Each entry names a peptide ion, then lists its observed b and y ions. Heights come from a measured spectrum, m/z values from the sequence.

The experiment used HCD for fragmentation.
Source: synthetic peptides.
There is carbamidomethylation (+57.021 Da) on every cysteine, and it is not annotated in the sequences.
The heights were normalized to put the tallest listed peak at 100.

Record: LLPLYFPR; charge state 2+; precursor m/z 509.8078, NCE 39
175.119 7 y1+
227.175 6 b2+
272.172 15 y2+
396.724 8 y6++
419.240 17 y3+
582.303 100 y4+
695.388 59 y5+
792.440 59 y6+

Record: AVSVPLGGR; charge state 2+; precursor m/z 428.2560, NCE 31
171.113 23 b2+
175.119 4 y1+
250.153 19 y5++
258.145 13 b3+
289.162 6 y3+
402.246 5 y4+
499.299 100 y5+
598.367 7 y6+
685.399 74 y7+

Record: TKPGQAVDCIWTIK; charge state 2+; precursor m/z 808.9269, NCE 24
147.113 2 y1+
230.150 10 b2+
260.197 2 y2+
361.245 3 y3+
547.324 2 y4+
583.320 1 b6+
679.332 2 b12++
694.356 100 y12++
758.403 2 y13++
797.415 2 b8+
820.439 5 y6+
935.466 4 y7+
1034.534 4 y8+
1070.530 2 b10+
1105.571 5 y9+
1233.630 1 y10+
1256.609 1 b11+
1290.651 3 y11+
1357.657 1 b12+
1387.704 22 y12+
1470.741 1 b13+

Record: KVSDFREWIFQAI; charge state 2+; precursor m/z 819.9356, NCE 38
132.102 100 y1+
203.139 60 y2+
228.171 30 b2+
315.203 10 b3+
331.198 10 y3+
367.203 5 b6++
430.230 30 b4+
431.725 20 b7++
524.764 50 b8++
581.306 35 b9++
654.840 20 b10++
718.870 10 b11++
733.399 30 b6+
862.442 45 b7+
1048.521 100 b8+
1062.573 10 y8+
1161.605 70 b9+
1209.641 85 y9+
1308.674 45 b10+
1411.700 35 y11+
1436.732 10 b11+
1510.769 5 y12+

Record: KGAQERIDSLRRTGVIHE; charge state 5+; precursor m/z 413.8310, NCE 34
148.060 100 y1+
257.161 3 b3+
285.119 25 y2+
389.891 65 y10+++
398.203 5 y3+
406.225 2 y7++
449.741 5 b8++
465.928 5 y12+++
493.257 3 b9++
504.618 27 b13+++
517.962 10 y13+++
523.625 5 b14+++
554.293 2 y5+
556.648 7 b15+++
560.976 10 y14+++
584.333 5 y10++
594.343 3 b16+++
603.662 22 y15+++
698.389 5 y12++
756.424 2 b13++
776.439 2 y13++

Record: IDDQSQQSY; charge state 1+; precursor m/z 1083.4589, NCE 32
182.081 17 y1+
229.118 43 b2+
269.113 41 y2+
397.172 30 y3+
472.204 94 b4+
525.230 26 y4+
559.236 100 b5+
687.294 54 b6+
815.353 39 b7+

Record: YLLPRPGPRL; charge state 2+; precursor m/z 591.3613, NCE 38
132.102 3 y1+
277.155 100 b2+
385.256 4 y3+
390.239 4 b3+
396.746 24 y7++
442.277 3 y4+
453.288 14 y8++
509.830 4 y9++
525.814 12 b9++
539.330 50 y5+
643.393 10 b5+
792.484 15 y7+
797.467 4 b7+
894.520 3 b8+
905.568 4 y8+

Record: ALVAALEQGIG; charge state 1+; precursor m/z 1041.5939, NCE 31
185.128 15 b2+
189.123 2 y2+
246.145 2 y3+
284.197 31 b3+
355.234 50 b4+
374.203 11 y4+
426.271 100 b5+
503.246 4 y5+
539.355 48 b6+
616.330 2 y6+
668.398 27 b7+
796.456 8 b8+
853.478 41 b9+
966.562 3 b10+

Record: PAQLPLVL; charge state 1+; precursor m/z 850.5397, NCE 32
169.097 4 b2+
231.170 7 y2+
297.156 100 b3+
410.240 39 b4+
441.307 26 y4+
507.293 9 b5+
554.391 5 y5+
620.377 12 b6+
719.445 10 b7+

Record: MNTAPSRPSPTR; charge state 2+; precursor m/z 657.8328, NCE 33
175.119 100 y1+
246.091 60 b2+
347.138 49 b3+
373.219 14 y3+
418.175 18 b4+
449.249 40 y8++
484.767 29 y9++
535.291 23 y10++
557.304 62 y5+
758.361 28 b7+
897.490 14 y8+
942.446 9 b9+
1140.547 37 b11+